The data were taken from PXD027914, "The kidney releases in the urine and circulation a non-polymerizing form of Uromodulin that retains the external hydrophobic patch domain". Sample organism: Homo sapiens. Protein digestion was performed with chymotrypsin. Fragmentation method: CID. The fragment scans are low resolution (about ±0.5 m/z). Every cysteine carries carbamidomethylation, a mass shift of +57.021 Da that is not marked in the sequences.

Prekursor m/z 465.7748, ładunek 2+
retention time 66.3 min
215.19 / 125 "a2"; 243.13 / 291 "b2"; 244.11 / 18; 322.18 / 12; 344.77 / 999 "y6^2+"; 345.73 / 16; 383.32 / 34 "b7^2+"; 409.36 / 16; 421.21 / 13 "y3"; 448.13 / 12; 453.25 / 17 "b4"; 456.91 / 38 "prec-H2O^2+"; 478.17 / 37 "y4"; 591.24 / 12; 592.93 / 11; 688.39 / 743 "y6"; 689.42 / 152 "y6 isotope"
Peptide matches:
* IEPIGVRF, probability 99%
Share of listed intensity explained: 96%
Bond coverage: 4 of 7
Protein's organism: Homo sapiens
Precursor neutral mass: 929.535 Da
Cleavage: one end was not made by the enzyme